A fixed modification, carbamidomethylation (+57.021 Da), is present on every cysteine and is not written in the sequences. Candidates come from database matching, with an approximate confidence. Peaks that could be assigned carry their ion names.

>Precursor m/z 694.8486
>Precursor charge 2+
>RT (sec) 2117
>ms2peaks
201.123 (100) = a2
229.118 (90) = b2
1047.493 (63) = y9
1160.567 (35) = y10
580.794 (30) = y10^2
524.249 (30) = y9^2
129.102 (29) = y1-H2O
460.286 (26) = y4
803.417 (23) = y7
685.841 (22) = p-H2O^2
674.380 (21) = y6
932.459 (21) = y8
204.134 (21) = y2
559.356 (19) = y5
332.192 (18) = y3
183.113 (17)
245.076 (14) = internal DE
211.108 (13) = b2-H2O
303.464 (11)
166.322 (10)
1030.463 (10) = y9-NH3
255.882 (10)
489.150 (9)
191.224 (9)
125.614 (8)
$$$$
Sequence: EVIDEEDVKQGK - 99%
PTMs: none
Molecular formula: C58H97N15O24
Calculated monoisotopic mass: 1387.6831 Da
Precursor mass error: -0.3 ppm
Matched intensity: 89%
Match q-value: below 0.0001
From protein: Metalloprotease (BATR1942_06230, A0ABM5LWT2)
Precursor neutral mass: 1387.683 Da

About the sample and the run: Species of origin: Bacillus atrophaeus ATCC 9372. Sample conditions: strain: ATCC 9372; material: spores; extract: SDS-PAGE single band, trypsin digest. Digested with trypsin. Instrument used: Q Exactive HF.